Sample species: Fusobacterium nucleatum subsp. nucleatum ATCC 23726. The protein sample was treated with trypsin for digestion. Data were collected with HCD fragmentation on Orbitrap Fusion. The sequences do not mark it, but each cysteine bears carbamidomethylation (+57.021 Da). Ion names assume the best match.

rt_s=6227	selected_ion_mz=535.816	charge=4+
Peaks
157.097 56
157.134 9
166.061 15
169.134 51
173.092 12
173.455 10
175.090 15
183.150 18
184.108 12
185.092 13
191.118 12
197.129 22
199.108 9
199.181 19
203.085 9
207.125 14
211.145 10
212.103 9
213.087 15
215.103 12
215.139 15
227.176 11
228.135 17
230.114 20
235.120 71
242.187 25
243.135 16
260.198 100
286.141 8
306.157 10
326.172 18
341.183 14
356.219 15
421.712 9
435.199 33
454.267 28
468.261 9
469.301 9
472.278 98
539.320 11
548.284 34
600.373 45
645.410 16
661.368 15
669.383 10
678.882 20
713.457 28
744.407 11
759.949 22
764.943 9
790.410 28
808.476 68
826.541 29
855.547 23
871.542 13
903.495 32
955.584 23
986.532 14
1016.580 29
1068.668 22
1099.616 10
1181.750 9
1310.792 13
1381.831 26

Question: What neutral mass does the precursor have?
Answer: The expression (m/z − 1.00728) × 4 evaluates to 2139.235 Da.

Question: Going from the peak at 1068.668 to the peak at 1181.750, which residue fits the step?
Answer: The gap equals 113.082 and corresponds to leucine or isoleucine (L/I), which has a residue mass of 113.084.

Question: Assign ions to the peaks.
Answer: 260.20 y2 +LK; 472.28 y4 +PD; 600.37 y5 +K; 713.46 y6 +I; 826.54 y7 +L; 955.58 y8 +E; 1068.67 y9 +L; 1181.75 y10 +I; 1310.79 y11 +E; 1381.83 y12 +A; 759.95 y13++ +H; 808.48 y14++ +P; 539.32 y14+++; 157.10 b2 +VG; 228.14 b3 +A; 242.19 y2-H2O; 454.27 y4-H2O; 169.13 internal PV-CO; 173.09 internal AT; 185.09 internal PD-CO; 197.13 internal PV; 199.11 internal TP; 199.18 internal IL-CO; 207.13 internal PH-CO; 212.10 internal GAT-H2O; 213.09 internal PD; 215.14 internal EI-CO; 227.18 internal IL; 230.11 internal GAT; 235.12 internal PH; 243.14 internal EI; 306.16 internal PHA; 326.17 internal PDL; 341.18 internal KPD; 356.22 internal EIL; 435.20 internal PHAE; 469.30 internal ILEL; 548.28 internal PHAEI; 661.37 internal PHAEIL

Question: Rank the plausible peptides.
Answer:
1. VGATPVPHAEILELIKPDLK | high

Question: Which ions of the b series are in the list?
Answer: b2 and b3.

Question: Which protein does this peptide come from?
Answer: NLPA lipoprotein (metQ, D5RAR6), residues 27 to 46.

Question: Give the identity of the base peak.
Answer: Peak m/z 260.198 -> y2: the last 2 residues (LK), charge 1+.

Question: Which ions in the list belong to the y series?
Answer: y2, y4, y5, y6, y7, y8, y9, y10, y11, y12, y13 and y14.